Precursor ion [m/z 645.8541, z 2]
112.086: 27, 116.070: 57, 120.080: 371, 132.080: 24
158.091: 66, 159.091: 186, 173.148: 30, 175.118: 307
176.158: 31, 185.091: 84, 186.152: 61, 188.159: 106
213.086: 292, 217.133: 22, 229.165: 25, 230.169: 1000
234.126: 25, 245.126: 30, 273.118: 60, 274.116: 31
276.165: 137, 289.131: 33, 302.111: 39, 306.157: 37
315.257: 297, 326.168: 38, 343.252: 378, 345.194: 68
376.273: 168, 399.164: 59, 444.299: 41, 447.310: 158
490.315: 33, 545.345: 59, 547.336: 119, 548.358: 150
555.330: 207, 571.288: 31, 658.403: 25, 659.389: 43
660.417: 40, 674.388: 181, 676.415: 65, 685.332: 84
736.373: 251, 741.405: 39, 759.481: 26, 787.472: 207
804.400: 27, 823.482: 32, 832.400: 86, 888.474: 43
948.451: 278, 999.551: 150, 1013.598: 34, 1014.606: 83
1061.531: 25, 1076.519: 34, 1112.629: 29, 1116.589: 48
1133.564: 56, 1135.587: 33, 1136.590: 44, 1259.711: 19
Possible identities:
* (+229.16)-IPDWFLDR (confidence 0.95)
Modified residues: a TMT 6/10/11-plex tag on the N-terminus
Chemical formula: C59[13C]4H92N13[15N]O15
Calculated monoisotopic mass: 1289.6971 Da
Error: -2.7 ppm
Backbone bonds with an ion: 5 of 7
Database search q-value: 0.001
Species: Rattus norvegicus
Order taken from the database: P2-D3, L6-D7
Peak identities:
230.169	intact tag
343.252	b1
120.080	F immonium
175.118	y1
315.257	a1
948.451	y7
736.373	y5
555.330	b3
159.091	W immonium
158.091	y1-17
273.118	y2-17
399.164	internal PDW
1116.589	b7
888.474	b5
741.405	b4
112.086	R-17 immonium

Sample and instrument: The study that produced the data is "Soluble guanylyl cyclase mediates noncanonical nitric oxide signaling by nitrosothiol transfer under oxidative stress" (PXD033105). Species listed for the study: Mus musculus and Rattus norvegicus. The sample was digested using trypsin. Acquisition instrument: Q Exactive HF.